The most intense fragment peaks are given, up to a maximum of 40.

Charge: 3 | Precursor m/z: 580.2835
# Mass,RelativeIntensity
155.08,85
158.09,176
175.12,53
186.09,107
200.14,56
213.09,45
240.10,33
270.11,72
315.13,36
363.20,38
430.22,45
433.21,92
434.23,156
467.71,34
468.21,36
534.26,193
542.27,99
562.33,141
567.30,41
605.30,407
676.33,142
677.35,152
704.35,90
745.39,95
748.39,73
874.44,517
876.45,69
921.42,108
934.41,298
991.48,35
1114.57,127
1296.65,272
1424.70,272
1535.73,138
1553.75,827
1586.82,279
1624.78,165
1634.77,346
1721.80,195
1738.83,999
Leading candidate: NAEQYK(me)DQADKASTR
Confidence: 90%
Close rivals: none close
PTMs: methylation on K6
Chemical formula: C71H115N23O28
Calculated monoisotopic mass: 1737.8282 Da
Matched intensity: 57%
Cleavages seen: 13 of 14
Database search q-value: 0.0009
Observed mass: 1737.829 Da
Residues the ladder does not order: S13-T14
Ion assignments:
158.09  a2
175.12  y1
186.09  b2
200.14  internal KA
315.13  b3
363.20  y3
430.22  y8-17^2+
434.23  y4
542.27  y14^3+
562.33  y5
567.30  y10^2+
677.35  y6
704.35  y12-17^2+
748.39  y7
876.45  y8
991.48  y9
1296.65  y11
1424.70  y12
1535.73  y13-18
1553.75  y13
1624.78  y14
1738.83  parent

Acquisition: Taxon: Homo sapiens. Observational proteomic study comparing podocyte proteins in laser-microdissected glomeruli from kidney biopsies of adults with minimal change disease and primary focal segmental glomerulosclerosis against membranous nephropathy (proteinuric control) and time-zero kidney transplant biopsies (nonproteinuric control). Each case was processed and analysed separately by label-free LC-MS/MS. Conditions of this sample: material: kidney glomeruli (laser-microdissected, FFPE biopsy); clinical group: membranous nephropathy. Cleaved with trypsin. Which instrument? Q Exactive.